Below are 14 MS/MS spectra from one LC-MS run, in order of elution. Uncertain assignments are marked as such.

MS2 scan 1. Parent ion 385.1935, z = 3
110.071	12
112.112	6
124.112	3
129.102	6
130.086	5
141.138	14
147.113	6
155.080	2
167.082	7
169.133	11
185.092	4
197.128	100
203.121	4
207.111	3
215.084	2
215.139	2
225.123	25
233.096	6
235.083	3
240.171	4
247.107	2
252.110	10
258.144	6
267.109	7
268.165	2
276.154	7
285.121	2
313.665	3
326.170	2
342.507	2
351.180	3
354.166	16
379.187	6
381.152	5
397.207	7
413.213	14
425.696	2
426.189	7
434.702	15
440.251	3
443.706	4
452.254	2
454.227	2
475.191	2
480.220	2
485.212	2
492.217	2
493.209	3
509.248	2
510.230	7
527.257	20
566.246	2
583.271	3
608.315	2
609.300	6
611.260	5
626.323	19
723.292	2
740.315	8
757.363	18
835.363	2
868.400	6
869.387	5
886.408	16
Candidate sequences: {"AT(-18.01)LEMVNHEK": "very likely"}
Calculated monoisotopic mass: 1152.5597 Da; Precursor mass error: -0.9 ppm
Identified fragments: 110.071 = imm H | 129.102 = y1-H2O | 130.086 = y1-NH3 | 147.113 = y1 | 155.080 = b2 | 169.133 = internal T(-18.01)L-CO | 197.128 = internal T(-18.01)L | 207.111 = y3++ | 240.171 = a3 | 252.110 = internal NH | 258.144 = y2-H2O | 267.109 = internal HE | 268.165 = b3 | 276.154 = y2 | 313.665 = y5++ | 326.170 = internal T(-18.01)LE | 351.180 = internal VNH | 379.187 = y6++ | 381.152 = internal NHE | 397.207 = b4 | 413.213 = y3 | 434.702 = y7-H2O++ | 443.706 = y7++ | 480.220 = internal VNHE | 509.248 = y4-H2O | 510.230 = b5-H2O | 527.257 = y4 | 608.315 = y5-H2O | 609.300 = b6-H2O | 626.323 = y5 | 757.363 = y6 | 868.400 = y7-H2O | 869.387 = y7-NH3 | 886.408 = y7

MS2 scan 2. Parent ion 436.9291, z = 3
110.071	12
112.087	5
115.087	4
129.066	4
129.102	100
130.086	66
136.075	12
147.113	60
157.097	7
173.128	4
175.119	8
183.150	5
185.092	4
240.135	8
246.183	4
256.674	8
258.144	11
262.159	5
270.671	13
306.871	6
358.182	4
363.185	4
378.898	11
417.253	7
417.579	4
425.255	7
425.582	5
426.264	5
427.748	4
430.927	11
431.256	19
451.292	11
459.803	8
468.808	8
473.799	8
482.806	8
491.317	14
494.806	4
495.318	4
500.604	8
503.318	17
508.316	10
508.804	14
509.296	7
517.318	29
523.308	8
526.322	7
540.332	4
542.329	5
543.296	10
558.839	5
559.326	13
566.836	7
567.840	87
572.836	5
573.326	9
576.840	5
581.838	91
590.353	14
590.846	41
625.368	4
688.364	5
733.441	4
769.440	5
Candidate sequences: none found

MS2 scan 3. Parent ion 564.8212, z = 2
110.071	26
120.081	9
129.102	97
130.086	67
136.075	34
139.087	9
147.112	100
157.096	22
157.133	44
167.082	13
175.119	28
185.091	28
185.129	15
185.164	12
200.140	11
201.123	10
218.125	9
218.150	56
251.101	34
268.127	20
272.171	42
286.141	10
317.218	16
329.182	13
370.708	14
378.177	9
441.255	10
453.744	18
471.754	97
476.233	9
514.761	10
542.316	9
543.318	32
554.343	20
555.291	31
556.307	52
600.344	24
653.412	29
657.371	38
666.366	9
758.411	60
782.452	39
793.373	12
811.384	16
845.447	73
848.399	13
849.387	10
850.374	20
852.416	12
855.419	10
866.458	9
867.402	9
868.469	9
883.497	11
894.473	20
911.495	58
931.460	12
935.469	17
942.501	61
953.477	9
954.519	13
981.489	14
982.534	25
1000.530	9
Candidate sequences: {"(+43.01)-RQIIVEEAK": "toss-up"}
Identified fragments: 129.102 = y1-H2O | 130.086 = y1-NH3 | 147.112 = y1 | 200.140 = y2-H2O | 201.123 = y2-NH3 | 218.150 = y2 | 329.182 = y3-H2O | 441.255 = b3 | 476.233 = y4 | 554.343 = b4 | 556.307 = precursor-NH3++ | 653.412 = b5 | 782.452 = b6 | 883.497 = a7 | 894.473 = b7-NH3 | 911.495 = b7 | 982.534 = b8

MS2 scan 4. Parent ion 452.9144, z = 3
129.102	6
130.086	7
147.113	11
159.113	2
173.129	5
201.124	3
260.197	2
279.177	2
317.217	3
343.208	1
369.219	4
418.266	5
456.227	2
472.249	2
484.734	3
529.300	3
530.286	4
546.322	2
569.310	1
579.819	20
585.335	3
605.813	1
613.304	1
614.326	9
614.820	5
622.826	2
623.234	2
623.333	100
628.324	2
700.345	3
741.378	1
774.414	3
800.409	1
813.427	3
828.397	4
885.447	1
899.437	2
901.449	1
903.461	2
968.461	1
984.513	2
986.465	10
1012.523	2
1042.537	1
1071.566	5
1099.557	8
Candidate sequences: {"ISVRE(-18.01)PM(+15.99)QTGIK": "toss-up", "ISVRE(-18.01)P(+15.99)MQTGIK": "long shot"}
Too few site-determining ions to place the modification firmly.
Identified fragments (best match): 129.102 = y1-H2O | 130.086 = y1-NH3 | 147.113 = y1 | 159.113 = y3++ | 173.129 = a2 | 201.124 = b2 | 260.197 = y2 | 317.217 = y3 | 418.266 = y4 | 529.300 = y5-NH3 | 546.322 = y5 | 605.813 = b11++ | 901.449 = y8

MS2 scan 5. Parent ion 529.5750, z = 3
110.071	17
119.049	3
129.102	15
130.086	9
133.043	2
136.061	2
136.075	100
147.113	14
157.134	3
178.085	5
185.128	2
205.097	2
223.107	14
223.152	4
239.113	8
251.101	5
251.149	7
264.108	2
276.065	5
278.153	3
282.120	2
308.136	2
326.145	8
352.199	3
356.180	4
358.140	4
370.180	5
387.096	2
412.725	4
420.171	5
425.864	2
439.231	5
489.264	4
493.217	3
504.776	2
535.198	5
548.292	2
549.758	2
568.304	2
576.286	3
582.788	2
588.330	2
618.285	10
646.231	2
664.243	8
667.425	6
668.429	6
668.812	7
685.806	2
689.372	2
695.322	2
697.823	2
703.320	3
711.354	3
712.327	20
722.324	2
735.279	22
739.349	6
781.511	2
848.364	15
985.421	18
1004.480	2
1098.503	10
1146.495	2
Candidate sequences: {"YSTHLHLAED(-18.01)C(+57.02)MK": "likely", "YSTHLHLAE(-18.01)DC(+57.02)MK": "long shot"}
Too few site-determining ions to place the modification firmly.
From protein: Syntaxin-binding protein 1 (STXBP1, P61764)
Identified fragments (best match): 110.071 = imm H | 129.102 = y1-H2O | 130.086 = y1-NH3 | 133.043 = imm C(cam) | 136.075 = imm Y | 147.113 = y1 | 157.134 = internal LA-CO | 185.128 = internal LA | 223.107 = a2 | 239.113 = internal TH | 251.101 = b2 | 251.149 = internal HL | 278.153 = y2 | 308.136 = internal STH-H2O | 326.145 = internal STH | 352.199 = internal THL | 370.180 = b6++ | 387.096 = internal ED(-18.01)C(+57.02) | 420.171 = y3-H2O | 439.231 = internal STHL | 493.217 = y8++ | 535.198 = y4 | 549.758 = y9++ | 618.285 = y10++ | 646.231 = y5-H2O | 664.243 = y5 | 668.812 = y11++ | 703.320 = y12-H2O++ | 711.354 = a6 | 712.327 = y12++ | 735.279 = y6 | 739.349 = b6 | 848.364 = y7 | 985.421 = y8 | 1098.503 = y9

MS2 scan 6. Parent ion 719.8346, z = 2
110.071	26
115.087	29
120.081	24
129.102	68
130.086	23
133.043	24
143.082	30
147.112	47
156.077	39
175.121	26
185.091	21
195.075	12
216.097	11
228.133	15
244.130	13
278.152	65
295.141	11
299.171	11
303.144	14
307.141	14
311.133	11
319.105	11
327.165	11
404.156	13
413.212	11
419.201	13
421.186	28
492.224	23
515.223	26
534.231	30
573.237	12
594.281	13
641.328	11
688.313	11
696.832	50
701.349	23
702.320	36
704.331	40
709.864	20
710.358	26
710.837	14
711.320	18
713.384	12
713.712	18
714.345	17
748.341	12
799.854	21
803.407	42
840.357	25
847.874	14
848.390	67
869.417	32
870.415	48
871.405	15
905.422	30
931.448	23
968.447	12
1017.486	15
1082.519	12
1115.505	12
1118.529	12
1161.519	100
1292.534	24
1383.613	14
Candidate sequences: {"RFDDAVVQS(+27.99)DMK": "very likely"}
Calculated monoisotopic mass: 1437.6558 Da; Precursor mass error: -0.8 ppm
Identified fragments: 120.081 = imm F | 129.102 = y1-H2O | 130.086 = y1-NH3 | 147.112 = y1 | 278.152 = y2 | 419.201 = b3 | 515.223 = b9-NH3++ | 534.231 = b4 | 704.331 = b6 | 710.837 = precursor-H2O++ | 711.320 = precursor-NH3++ | 803.407 = b7 | 905.422 = y8 | 931.448 = b8 | 1161.519 = b10 | 1292.534 = b11

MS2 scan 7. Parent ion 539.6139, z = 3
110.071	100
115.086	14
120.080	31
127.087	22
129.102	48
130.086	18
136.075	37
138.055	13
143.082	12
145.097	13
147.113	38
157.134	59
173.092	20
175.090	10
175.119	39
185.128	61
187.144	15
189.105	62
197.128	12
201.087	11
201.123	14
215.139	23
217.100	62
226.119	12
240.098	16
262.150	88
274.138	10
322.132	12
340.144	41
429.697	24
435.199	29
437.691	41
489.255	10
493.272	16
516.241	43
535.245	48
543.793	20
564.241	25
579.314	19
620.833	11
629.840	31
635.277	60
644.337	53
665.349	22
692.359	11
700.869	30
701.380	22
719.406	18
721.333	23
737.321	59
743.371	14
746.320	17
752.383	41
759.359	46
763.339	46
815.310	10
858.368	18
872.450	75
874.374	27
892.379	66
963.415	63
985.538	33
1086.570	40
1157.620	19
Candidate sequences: {"LCAATATILDKPEDR": "near certain"}
Calculated monoisotopic mass: 1615.8240 Da; Precursor mass error: -2.5 ppm; From protein: D-dopachrome decarboxylase (Ddt, O35215)
Identified fragments: 175.119 = y1 | 189.105 = a2 | 217.100 = b2 | 274.138 = internal TAT | 493.272 = y8++ | 516.241 = y4 | 543.793 = y9++ | 579.314 = y10++ | 620.833 = y11-H2O++ | 629.840 = y11++ | 644.337 = y5 | 665.349 = y12++ | 692.359 = y13-NH3++ | 700.869 = y13++ | 743.371 = y14-H2O++ | 752.383 = y14++ | 759.359 = y6 | 872.450 = y7 | 985.538 = y8 | 1086.570 = y9 | 1157.620 = y10

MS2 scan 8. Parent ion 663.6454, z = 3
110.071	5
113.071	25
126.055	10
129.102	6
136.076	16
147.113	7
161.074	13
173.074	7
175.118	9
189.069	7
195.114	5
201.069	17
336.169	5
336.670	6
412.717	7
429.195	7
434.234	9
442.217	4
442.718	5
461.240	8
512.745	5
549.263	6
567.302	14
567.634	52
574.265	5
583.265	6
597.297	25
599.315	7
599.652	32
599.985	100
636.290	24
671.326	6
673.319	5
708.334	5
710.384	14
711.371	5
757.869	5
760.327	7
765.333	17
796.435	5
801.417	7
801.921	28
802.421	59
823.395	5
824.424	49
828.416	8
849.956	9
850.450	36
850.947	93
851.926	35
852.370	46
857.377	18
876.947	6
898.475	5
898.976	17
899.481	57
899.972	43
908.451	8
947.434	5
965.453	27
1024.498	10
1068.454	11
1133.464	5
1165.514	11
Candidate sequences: {"LRDPDINPCLSESDASTR": "near certain"}
Calculated monoisotopic mass: 1987.9269 Da; Precursor mass error: -6.3 ppm
Identified fragments: 175.118 = y1 | 412.717 = b7++ | 434.234 = y4 | 461.240 = b8++ | 512.745 = b9++ | 549.263 = y5 | 574.265 = y11-H2O++ | 583.265 = y11++ | 597.297 = b5 | 636.290 = y6 | 710.384 = b6 | 765.333 = y7 | 824.424 = b7 | 852.370 = y8 | 857.377 = b16++ | 947.434 = y9-H2O | 965.453 = y9 | 1024.498 = b9 | 1068.454 = y10 | 1165.514 = y11

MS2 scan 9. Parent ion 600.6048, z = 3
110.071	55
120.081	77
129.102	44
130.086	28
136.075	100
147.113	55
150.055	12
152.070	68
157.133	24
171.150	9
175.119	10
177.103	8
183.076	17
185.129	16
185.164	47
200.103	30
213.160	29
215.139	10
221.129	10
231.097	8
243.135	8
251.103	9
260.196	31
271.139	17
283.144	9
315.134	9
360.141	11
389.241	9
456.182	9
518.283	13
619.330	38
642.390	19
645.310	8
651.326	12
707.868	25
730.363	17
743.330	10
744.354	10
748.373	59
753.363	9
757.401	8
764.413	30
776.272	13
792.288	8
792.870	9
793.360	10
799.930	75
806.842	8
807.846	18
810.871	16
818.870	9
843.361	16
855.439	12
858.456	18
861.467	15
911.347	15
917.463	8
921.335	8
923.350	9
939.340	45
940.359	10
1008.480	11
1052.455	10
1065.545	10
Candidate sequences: no peptide assigned

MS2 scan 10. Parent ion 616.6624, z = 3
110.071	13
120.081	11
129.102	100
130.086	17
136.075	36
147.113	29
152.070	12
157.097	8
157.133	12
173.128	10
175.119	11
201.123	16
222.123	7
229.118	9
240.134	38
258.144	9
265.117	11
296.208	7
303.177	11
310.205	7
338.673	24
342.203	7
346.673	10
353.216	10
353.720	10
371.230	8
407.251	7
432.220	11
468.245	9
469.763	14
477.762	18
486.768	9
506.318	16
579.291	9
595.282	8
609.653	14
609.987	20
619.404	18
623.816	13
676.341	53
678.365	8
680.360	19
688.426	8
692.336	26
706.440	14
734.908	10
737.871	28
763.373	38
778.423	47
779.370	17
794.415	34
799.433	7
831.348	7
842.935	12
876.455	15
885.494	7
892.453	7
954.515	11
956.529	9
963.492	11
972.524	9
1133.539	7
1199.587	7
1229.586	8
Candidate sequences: no peptide assigned

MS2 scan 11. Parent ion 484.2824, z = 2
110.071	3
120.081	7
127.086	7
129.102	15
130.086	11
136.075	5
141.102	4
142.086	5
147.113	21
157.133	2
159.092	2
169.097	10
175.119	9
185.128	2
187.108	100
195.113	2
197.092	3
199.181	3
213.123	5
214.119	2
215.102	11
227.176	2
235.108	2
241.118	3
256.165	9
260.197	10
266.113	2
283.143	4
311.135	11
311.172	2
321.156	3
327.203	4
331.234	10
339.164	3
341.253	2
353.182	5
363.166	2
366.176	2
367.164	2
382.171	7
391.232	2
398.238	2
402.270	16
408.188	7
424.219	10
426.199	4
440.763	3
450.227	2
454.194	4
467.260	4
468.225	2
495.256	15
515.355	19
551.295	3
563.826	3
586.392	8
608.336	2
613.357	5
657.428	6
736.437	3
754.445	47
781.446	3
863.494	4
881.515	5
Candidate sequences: {"D(-18.01)VNAAIAAIK": "likely"}
Identified fragments: 129.102 = y1-H2O | 130.086 = y1-NH3 | 147.113 = y1 | 169.097 = a2 | 197.092 = b2 | 256.165 = internal AAI | 260.197 = y2 | 283.143 = a3 | 311.135 = b3 | 327.203 = internal AAIA | 331.234 = y3 | 382.171 = b4 | 402.270 = y4 | 515.355 = y5 | 586.392 = y6 | 657.428 = y7 | 754.445 = y8-NH3

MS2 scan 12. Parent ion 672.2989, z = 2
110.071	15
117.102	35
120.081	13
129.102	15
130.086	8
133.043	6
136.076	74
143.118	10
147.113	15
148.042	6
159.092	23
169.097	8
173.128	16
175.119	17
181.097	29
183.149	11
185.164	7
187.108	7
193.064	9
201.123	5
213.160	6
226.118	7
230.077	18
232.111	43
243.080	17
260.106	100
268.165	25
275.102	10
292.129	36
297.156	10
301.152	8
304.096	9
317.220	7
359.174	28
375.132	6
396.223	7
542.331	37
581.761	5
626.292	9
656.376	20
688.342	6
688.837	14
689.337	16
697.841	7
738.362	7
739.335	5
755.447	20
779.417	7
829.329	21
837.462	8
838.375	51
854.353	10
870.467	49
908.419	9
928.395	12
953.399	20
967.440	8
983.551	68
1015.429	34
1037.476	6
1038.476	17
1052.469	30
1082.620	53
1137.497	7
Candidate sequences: {"YQVDPDACFSAK": "very likely"}
Calculated monoisotopic mass: 1342.5864 Da; Precursor mass error: -2.3 ppm; From protein: Non-selective voltage-gated ion channel VDAC1 (Vdac1, Q60932)
Identified fragments: 120.081 = imm F | 129.102 = y1-H2O | 130.086 = y1-NH3 | 136.076 = imm Y | 147.113 = y1 | 201.123 = y2-NH3 | 275.102 = b2-NH3 | 292.129 = b2 | 581.761 = y11-H2O++ | 626.292 = y6 | 838.375 = y8 | 953.399 = y9 | 1052.469 = y10

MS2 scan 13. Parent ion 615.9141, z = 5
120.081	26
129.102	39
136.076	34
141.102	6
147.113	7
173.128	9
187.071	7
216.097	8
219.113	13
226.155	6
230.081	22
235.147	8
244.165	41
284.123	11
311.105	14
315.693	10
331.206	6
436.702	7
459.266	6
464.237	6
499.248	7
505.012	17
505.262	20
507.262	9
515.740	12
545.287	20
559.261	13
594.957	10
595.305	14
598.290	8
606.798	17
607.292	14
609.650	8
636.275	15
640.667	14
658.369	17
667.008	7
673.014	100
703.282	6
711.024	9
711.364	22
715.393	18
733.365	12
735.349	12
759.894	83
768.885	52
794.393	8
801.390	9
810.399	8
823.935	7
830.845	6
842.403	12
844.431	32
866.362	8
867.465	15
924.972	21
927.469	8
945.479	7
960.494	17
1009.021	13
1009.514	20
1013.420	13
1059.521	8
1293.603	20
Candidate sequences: {"TGRVMLGETNPADSKPGTIRGDFCIQVGR": "near certain"}
Calculated monoisotopic mass: 3074.5390 Da; Precursor mass error: -1.6 ppm
Identified fragments: 120.081 = imm F | 187.071 = internal GE | 216.097 = internal TN | 226.155 = internal KP | 284.123 = internal PAD | 331.206 = y3 | 459.266 = y4 | 464.237 = b9-H2O++ | 499.248 = internal PADSK | 545.287 = b5 | 640.667 = y18+++ | 658.369 = b6 | 673.014 = y19+++ | 711.024 = y20+++ | 711.364 = y13++ | 715.393 = b7 | 759.894 = y14++ | 823.935 = y15++ | 844.431 = b8 | 867.465 = y16++ | 924.972 = y17++ | 927.469 = b9-H2O | 945.479 = b9 | 960.494 = y18++ | 1009.021 = y19++ | 1009.514 = y19++ 13C | 1059.521 = b10

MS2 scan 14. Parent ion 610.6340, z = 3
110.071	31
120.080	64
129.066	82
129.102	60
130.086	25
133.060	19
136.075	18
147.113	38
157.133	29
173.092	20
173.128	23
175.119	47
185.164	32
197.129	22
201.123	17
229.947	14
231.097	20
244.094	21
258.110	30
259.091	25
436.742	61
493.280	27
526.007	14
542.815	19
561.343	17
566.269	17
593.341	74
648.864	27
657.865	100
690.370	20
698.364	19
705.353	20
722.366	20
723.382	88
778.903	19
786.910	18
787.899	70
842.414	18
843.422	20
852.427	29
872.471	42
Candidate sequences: {"GAEEM(+15.99)E(-18.01)TVIPVDVMRR": "toss-up", "GAEE(-18.01)M(+15.99)ETVIPVDVMRR": "long shot", "GAEEM(+15.99)ET(-18.01)VIPVDVMRR": "long shot"}
Too few site-determining ions to place the modification firmly.
Identified fragments (best match): 129.066 = b2 | 175.119 = y1 | 258.110 = b3 | 436.742 = y7++ | 493.280 = y8++ | 542.815 = y9++ | 593.341 = y10++ | 648.864 = y11++ | 698.364 = internal PVDVMR | 722.366 = y12++ | 786.910 = y13++ | 842.414 = y14-H2O++ | 872.471 = y7

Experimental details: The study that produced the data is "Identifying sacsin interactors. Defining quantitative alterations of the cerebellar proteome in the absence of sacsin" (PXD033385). The study's record names Homo sapiens and Mus musculus. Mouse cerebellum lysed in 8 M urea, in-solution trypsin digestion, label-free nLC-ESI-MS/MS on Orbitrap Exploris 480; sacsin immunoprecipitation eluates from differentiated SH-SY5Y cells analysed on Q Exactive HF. Experimental condition: strain: C57BL/6; material: cerebellum; genotype: wild type; extract: whole tissue lysate (8 M urea); method: Orbitrap Exploris 480. The protein sample was treated with trypsin for digestion. Fragmentation by HCD.